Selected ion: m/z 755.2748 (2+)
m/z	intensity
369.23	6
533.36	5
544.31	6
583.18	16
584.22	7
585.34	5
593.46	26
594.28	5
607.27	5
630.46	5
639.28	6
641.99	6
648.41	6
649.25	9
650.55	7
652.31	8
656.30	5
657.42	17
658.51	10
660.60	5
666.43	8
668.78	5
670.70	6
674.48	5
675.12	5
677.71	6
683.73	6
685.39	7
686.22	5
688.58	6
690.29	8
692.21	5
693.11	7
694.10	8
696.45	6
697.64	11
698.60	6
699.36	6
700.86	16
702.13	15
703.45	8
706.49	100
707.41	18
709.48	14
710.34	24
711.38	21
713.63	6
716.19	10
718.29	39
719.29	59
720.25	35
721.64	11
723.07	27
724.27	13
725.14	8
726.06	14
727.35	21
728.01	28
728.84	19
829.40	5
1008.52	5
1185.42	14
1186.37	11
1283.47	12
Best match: LLGDS[Phospho]DS[Phospho]EEEQK
Confidence: 90%
Next best: none in contention
Formula: C54H90N14O32P2 | Theoretical neutral mass: 1508.5321 Da | Error: +2.0 ppm | Matched intensity: 24% | Bond coverage: 3 of 11 | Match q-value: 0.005 | From protein: HIRA-interacting protein 3 (HIRIP3, Q9BW71) | Organism: Homo sapiens | Measured neutral mass: 1508.535 Da
Annotation:
706.49 → precursor-H3PO4 2+
593.46 → y_10-H3PO4 2+
583.18 → b_6-H3PO4
1185.42 → y_10-H3PO4
1283.47 → y_10
1186.37 → y_10-H3PO4 13C
584.22 → b_6-H3PO4 13C
829.40 → y_6
1008.52 → b_9-H3PO4
533.36 → y_4

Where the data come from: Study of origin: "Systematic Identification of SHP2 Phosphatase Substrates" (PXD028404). The sample was obtained from Homo sapiens. The study identifies direct substrates of the tyrosine phosphatase SHP2 (PTPN11) by combining three phosphoproteomic experiments in SHP2-knockout HEK293 cells re-expressing wild-type or substrate-trapping (C459S/D425A) SHP2 after EGF stimulation. The experiments are pull-down of the trapping mutant complex, global phosphotyrosine profiling, and an in vitro dephosphorylation assay of vanadate-released trapped substrates. DOK1 pull-downs were used for validation. Recorded for this sample: strain: HEK293 SHP2 knockout; material: cells; genotype: wild-type SHP2; treatment: EGF; extract: global, PT66 phosphotyrosine antibody and PolyMAC enrichment. Digestion: trypsin. Tandem mass spectra were obtained on LTQ Orbitrap Velos by means of CID fragmentation. Fragment masses are of low resolution, good to about 0.5 m/z.